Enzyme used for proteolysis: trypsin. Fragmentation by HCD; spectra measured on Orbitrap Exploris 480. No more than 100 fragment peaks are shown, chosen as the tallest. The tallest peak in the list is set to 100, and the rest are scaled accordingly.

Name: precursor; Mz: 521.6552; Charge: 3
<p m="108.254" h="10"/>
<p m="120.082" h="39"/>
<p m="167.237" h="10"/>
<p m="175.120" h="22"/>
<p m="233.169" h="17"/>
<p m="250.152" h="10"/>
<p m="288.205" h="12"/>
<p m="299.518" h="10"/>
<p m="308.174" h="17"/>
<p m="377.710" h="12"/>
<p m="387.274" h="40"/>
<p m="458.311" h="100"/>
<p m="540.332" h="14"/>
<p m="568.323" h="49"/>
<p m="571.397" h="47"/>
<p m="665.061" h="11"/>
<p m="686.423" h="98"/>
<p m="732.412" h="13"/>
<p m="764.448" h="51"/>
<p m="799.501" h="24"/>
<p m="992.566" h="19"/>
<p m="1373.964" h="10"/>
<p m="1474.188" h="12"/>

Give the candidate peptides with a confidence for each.
FLGHLPVLDLAVLR [secure]

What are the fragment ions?
imm(F) 120.082
y1 175.120
a2 233.169
y2 288.205
internal LGH 308.174
y3 387.274
y4 458.311
a5 540.332
b5 568.323
y5 571.397
y6 686.423
b7 764.448
y7 799.501
b9 992.566

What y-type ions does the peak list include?
y1, y2, y3, y4, y5, y6 and y7.

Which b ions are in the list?
b5, b7 and b9.

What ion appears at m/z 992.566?
That peak, m/z 992.566, is b9: the first 9 residues (FLGHLPVLD), charge 1+.